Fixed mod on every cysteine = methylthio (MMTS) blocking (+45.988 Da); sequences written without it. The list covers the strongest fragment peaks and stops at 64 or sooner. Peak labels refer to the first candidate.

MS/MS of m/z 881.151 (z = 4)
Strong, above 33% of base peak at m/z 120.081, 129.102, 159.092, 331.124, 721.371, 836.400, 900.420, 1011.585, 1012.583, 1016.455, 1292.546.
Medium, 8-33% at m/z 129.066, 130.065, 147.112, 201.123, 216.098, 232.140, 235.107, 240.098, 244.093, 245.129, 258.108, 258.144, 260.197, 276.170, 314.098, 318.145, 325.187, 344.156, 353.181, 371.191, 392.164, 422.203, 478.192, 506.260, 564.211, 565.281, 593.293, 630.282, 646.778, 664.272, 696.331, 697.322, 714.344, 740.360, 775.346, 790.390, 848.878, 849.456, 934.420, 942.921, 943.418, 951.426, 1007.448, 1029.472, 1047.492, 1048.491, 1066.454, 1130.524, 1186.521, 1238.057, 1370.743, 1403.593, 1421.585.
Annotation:
120.081 → immonium F
1292.546 → y(12)+
129.102 → y(1)-H2O+
159.092 → immonium W
721.371 → y(7)+
331.124 → int(SQD)
1016.455 → y(18)++
900.420 → b(7)+
836.400 → y(8)+
258.108 → b(2)+
943.418 → y(17)++ isotope
565.281 → y(5)+
240.098 → b(2)-H2O+
353.181 → b(3)-H2O+
1421.585 → y(13)+
714.344 → b(6)+
216.098 → int(SQ)
951.426 → y(9)+
942.921 → y(17)++
478.192 → int(FSQD)
1066.454 → y(10)+
371.191 → b(3)+
244.093 → int(QD)
344.156 → int(SQQ)
696.331 → b(6)-H2O+
276.170 → int(FK)
147.112 → y(1)+
1403.593 → y(13)-H2O+
201.123 → int(LS)
848.878 → y(15)++
1238.057 → y(22)++
1048.491 → b(8)+ isotope
1007.448 → y(18)-H2O++
775.346 → y(14)++
646.778 → y(12)++
1047.492 → b(8)+
235.107 → int(FS)
1029.472 → b(8)-H2O+
506.260 → int(TFKE)
258.144 → y(2)-H2O+
Proposed peptide: EQLSQQWFSQDIFSTFKEPEDDN[+0.9840]GVSTTEK 99%
Elemental formula: C154H225N37O58
Matched intensity: 70%
Bonds covered: 17 of 29
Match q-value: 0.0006
Protein's organism: Marchantia polymorpha
Precursor neutral mass: 3520.575 Da

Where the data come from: Species sampled: Marchantia polymorpha. The sample was digested using trypsin. Fragmentation by HCD; spectra measured on Orbitrap Exploris 480.